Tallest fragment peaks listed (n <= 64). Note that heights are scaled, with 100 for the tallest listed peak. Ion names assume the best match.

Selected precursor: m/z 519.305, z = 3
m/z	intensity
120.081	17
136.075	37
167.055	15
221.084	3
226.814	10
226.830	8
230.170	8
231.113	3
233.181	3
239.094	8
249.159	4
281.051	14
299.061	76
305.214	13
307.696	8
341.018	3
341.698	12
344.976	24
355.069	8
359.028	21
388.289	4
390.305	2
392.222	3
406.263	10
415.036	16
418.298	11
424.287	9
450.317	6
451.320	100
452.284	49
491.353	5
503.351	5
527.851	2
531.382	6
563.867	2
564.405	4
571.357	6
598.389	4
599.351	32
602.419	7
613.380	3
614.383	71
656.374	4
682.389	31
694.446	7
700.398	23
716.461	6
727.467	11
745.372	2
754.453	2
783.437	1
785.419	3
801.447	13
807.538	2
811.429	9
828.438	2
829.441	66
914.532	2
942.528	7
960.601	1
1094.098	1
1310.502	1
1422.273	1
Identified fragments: 451.320 (y1 +K[+304.2071]), 614.383 (y2 +Y), 307.696 (y2^2), 727.467 (y3 +L), 452.284 (b1 +[+304.2071]-F), 599.351 (b2 +F), 700.398 (b3 +T), 829.441 (b4 +E), 942.528 (b5 +L), 682.389 (b3-18), 811.429 (b4-18), 424.287 (a1), 571.357 (a2), 801.447 (a4), 914.532 (a5), 120.081 (imm F), 136.075 (imm Y), 305.214 (tag ion)
Best hit: [+304.2071]-FFTELYK[+304.2071]
Confidence: 0.99
Also possible: nothing close
Elemental formula: C64[13C]14H116N10[15N]4O18

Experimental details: Proteolysis: trypsin. What were the spectra measured on? Orbitrap Fusion Lumos.